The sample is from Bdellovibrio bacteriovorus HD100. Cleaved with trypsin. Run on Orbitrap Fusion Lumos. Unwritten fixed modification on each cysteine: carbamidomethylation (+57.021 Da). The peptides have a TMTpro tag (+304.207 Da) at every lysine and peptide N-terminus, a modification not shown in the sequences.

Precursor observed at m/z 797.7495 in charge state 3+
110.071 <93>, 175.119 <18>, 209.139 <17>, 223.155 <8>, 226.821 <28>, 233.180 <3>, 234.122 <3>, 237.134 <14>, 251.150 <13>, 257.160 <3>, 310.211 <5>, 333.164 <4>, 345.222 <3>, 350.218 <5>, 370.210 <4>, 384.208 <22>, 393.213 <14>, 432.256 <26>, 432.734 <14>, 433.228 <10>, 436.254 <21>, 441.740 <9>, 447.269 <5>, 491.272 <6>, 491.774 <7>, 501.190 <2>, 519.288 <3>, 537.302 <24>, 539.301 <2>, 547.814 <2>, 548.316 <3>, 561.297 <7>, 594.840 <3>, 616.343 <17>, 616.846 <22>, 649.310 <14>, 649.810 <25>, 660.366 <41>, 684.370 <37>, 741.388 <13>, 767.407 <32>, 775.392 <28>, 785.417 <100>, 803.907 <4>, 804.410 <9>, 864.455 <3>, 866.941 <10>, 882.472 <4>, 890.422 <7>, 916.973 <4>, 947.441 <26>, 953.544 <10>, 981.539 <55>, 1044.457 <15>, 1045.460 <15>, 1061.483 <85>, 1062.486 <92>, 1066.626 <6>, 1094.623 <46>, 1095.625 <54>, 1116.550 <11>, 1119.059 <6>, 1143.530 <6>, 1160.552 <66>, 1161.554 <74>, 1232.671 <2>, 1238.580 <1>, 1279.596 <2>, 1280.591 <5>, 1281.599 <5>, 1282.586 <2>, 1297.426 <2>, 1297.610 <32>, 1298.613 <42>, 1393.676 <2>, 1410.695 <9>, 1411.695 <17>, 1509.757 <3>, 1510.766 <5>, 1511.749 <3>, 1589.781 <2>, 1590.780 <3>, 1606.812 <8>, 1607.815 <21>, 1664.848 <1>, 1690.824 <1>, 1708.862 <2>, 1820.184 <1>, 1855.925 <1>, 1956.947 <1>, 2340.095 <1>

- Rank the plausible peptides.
  1. MTFTPVLHVNGDDVESAVR (99%)

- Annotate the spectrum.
    175.119 y1
  345.222 y3
  432.256 y4
  561.297 y5
  660.366 y6
  775.392 y7
  890.422 y8
  947.441 y9
  1061.483 y10
  1160.552 y11
  1297.610 y12
  649.310 y12^2
  1410.695 y13
  1509.757 y14
  1606.812 y15
  803.907 y15^2
  436.254 b1
  537.302 b2
  684.370 b3
  785.417 b4
  882.472 b5
  981.539 b6
  1094.623 b7
  616.343 b8^2
  257.160 y2-17
  1044.457 y10-17
  1143.530 y11-17
  1279.596 y12-18
  1280.591 y12-17
  1393.676 y13-17
  1589.781 y15-17
  1690.824 y16-17
  519.288 b2-18
  767.407 b4-18
  864.455 b5-18
  953.544 a6
  1066.626 a7
  209.139 int. HV-28
  223.155 int. LH-28
  237.134 int. HV
  251.150 int. LH
  310.211 int. PVL
  350.218 int. VLH
  447.269 int. PVLH
  110.071 Imm-H
  616.846 b8^2 iso1
  1045.460 y10-17 iso1
  1062.486 y10 iso1
  1095.625 b7 iso1
  1161.554 y11 iso1
  1281.599 y12-17 iso1
  1298.613 y12 iso1
  1590.780 y15-17 iso1